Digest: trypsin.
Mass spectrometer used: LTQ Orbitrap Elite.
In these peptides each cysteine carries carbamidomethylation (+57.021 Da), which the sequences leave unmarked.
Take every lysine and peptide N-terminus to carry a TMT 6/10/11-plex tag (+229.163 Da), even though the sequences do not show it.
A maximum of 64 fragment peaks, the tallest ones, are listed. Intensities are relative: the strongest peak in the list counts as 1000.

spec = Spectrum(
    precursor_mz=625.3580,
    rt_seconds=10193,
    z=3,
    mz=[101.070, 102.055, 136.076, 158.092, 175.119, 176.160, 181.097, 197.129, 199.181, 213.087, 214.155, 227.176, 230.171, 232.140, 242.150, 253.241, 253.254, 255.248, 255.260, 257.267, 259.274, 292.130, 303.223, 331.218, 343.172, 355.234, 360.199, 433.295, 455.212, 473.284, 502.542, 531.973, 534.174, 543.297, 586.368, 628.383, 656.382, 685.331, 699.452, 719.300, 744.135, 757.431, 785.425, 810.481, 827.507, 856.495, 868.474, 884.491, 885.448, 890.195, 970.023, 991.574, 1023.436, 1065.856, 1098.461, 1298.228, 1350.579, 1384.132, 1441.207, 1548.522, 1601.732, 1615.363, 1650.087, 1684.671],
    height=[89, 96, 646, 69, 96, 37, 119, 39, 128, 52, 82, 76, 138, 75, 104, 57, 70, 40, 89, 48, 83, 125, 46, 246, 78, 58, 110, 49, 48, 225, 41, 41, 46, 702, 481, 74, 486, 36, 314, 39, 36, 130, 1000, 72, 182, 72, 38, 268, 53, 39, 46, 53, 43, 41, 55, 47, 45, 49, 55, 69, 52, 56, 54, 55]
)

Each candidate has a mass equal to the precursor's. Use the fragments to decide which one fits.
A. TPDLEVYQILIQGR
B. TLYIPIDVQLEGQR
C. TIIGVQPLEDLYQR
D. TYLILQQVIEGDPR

A
In terms of matched b and y ions, the counts are 12 for A, 3 for B, 2 for C and 3 for D.

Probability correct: 0.99
Fragment matches: 101.07 -> imm Q | 102.06 -> imm E | 136.08 -> imm Y | 158.09 -> y1-NH3 | 175.12 -> y1 | 199.18 -> internal-IL-CO | 213.09 -> internal-PD | 214.16 -> internal-QI-CO | 227.18 -> internal-IL | 230.17 -> intact tag | 232.14 -> y2 | 242.15 -> internal-QI | 292.13 -> internal-YQ | 303.22 -> a1 | 331.22 -> b1 | 343.17 -> y3-NH3 | 355.23 -> internal-QIL | 360.20 -> y3 | 455.21 -> internal-PDLE | 473.28 -> y4 | 543.30 -> b3 | 586.37 -> y5 | 628.38 -> a4 | 656.38 -> b4 | 699.45 -> y6 | 757.43 -> a5 | 785.43 -> b5 | 810.48 -> y7-NH3 | 827.51 -> y7 | 856.50 -> a6 | 884.49 -> b6